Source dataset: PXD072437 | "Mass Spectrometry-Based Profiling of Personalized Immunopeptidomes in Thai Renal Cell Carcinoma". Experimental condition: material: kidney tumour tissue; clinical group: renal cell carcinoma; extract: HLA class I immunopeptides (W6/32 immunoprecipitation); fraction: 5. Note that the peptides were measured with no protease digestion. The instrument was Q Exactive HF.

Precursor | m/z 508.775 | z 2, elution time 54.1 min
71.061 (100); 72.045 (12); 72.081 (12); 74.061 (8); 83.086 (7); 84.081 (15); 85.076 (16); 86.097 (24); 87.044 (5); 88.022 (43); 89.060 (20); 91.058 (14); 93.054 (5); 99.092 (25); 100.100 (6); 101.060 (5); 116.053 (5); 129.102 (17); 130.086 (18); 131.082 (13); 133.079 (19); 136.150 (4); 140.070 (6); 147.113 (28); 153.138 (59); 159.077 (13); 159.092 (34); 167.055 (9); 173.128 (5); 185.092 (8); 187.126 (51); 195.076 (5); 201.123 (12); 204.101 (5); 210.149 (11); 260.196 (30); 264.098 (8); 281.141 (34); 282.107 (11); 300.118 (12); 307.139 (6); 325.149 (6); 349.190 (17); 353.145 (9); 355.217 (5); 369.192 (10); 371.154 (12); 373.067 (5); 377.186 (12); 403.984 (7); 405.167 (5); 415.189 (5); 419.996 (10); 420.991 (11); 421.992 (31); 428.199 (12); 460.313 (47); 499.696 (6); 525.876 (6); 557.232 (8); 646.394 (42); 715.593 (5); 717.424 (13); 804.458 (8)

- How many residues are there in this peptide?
  Number of residues: 9.

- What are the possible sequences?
  [-17.0265]-QTSAWSILK
Est. probability: 99%

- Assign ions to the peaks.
  460.313 → y4
646.394 → y5
159.092 → W immonium
260.196 → y2
147.113 → y1
86.097 → L/I immonium
130.086 → y1-NH3
129.102 → y1-H2O
84.081 → K-NH3 immonium
717.424 → y6
300.118 → b3
371.154 → b4
282.107 → b3-H2O
353.145 → b4-H2O
185.092 → a2
804.458 → y7
557.232 → b5
74.061 → T immonium
195.076 → b2-H2O